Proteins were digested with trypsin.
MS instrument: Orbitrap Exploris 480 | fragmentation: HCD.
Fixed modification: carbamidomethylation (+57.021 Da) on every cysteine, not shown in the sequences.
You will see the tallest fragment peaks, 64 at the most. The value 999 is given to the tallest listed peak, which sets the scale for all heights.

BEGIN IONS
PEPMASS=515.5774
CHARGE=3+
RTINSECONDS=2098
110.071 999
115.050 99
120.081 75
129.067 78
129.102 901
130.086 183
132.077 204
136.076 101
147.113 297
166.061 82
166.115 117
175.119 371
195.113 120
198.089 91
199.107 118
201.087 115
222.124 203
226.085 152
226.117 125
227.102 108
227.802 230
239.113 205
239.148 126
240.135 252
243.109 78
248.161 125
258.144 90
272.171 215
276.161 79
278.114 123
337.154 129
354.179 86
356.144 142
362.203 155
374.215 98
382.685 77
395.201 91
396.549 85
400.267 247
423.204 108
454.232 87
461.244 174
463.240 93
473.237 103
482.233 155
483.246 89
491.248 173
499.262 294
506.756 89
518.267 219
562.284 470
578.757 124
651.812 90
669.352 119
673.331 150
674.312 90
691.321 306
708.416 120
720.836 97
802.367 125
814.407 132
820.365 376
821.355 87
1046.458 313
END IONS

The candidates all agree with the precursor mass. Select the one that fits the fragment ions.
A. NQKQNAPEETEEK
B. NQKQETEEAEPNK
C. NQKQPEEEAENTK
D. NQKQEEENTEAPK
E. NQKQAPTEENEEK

The answer is C.

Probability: 0.99
Assignments: 129.102 = y1-H2O+, 130.086 = y1-NH3+, 147.113 = y1+, 226.085 = b2-NH3+, 243.109 = b2+, 248.161 = y2+, 354.179 = b3-NH3+, 356.144 = internal-PEE, 362.203 = y3+, 473.237 = y4-H2O+, 482.233 = b4-NH3+, 491.248 = y4+, 499.262 = b4+, 562.284 = y5+, 578.757 = y10-H2O++, 651.812 = y11++, 691.321 = y6+, 802.367 = y7-H2O+, 820.365 = y7+, 1046.458 = y9+